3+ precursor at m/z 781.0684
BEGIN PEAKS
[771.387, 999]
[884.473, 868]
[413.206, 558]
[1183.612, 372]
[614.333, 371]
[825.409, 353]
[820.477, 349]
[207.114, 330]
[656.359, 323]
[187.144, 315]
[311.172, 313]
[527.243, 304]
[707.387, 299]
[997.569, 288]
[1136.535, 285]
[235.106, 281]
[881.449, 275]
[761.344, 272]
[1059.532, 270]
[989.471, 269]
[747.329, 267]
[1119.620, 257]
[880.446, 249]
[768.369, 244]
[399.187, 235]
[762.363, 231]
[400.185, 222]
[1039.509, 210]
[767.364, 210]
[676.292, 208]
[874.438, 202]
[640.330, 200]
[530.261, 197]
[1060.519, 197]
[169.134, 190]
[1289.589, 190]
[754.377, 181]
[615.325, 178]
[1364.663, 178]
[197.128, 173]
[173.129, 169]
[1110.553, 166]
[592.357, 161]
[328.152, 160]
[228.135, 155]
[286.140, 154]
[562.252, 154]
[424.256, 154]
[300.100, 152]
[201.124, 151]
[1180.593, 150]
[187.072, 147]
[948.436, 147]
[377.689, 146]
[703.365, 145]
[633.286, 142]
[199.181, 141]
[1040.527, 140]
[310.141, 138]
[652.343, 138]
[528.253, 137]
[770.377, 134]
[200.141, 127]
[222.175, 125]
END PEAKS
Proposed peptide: YAPTEAQLNAVDALIDSM(+15.99)SLAK(+4.03)
Certainty: very high, 99%
PTMs: oxidation on M18 and a SILAC label on K22; Calculated mass: 2340.1821 Da; Intensity explained: 47%; Species: Homo sapiens; Residues whose order the peaks leave open: Y1-A2, P3-E5, N9-A10, D12-A13, S17-L20, A21-K22
Fragment assignments:
BEGIN PEAKS
[771.387, 999] (y(7))
[884.473, 868] (y(8))
[413.206, 558] (?)
[1183.612, 372] (y(11))
[614.333, 371] (?)
[825.409, 353] (?)
[820.477, 349] (y(8)-CH4SO)
[207.114, 330] (a(2))
[656.359, 323] (y(6))
[187.144, 315] (?)
[311.172, 313] (?)
[527.243, 304] (PTEAQ internal)
[707.387, 299] (y(7)-CH4SO)
[997.569, 288] (y(9))
[1136.535, 285] (?)
[235.106, 281] (b(2))
[881.449, 275] (?)
[761.344, 272] (b(7))
[1059.532, 270] (b(10))
[989.471, 269] (?)
[747.329, 267] (?)
[1119.620, 257] (y(11)-CH4SO)
[880.446, 249] (?)
[768.369, 244] (?)
[399.187, 235] (APTE internal)
[762.363, 231] (?)
[400.185, 222] (NAVD internal)
[1039.509, 210] (?)
[767.364, 210] (?)
[676.292, 208] (?)
[874.438, 202] (b(8))
[640.330, 200] (PTEAQL internal)
[530.261, 197] (?)
[1060.519, 197] (?)
[169.134, 190] (?)
[1289.589, 190] (?)
[754.377, 181] (?)
[615.325, 178] (?)
[1364.663, 178] (?)
[197.128, 173] (?)
[173.129, 169] (?)
[1110.553, 166] (?)
[592.357, 161] (y(6)-CH4SO)
[328.152, 160] (PTE internal)
[228.135, 155] (?)
[286.140, 154] (AVD internal)
[562.252, 154] (b(5))
[424.256, 154] (?)
[300.100, 152] (?)
[201.124, 151] (?)
[1180.593, 150] (?)
[187.072, 147] (?)
[948.436, 147] (?)
[377.689, 146] (y(7)-NH3 2+)
[703.365, 145] (?)
[633.286, 142] (b(6))
[199.181, 141] (?)
[1040.527, 140] (?)
[310.141, 138] (PTE-H2O internal)
[652.343, 138] (?)
[528.253, 137] (?)
[770.377, 134] (?)
[200.141, 127] (?)
[222.175, 125] (y(2))
END PEAKS

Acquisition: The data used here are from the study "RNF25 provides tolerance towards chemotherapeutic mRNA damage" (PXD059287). Organism(s): Homo sapiens. Conditions of this sample: strain: HAP1; material: cells; dose: 5 µM; time: 4 hours; extract: diGly (ubiquitin remnant) peptide enrichment. Proteolysis was carried out with trypsin. Mass spectrometer Q Exactive Plus, fragmentation HCD.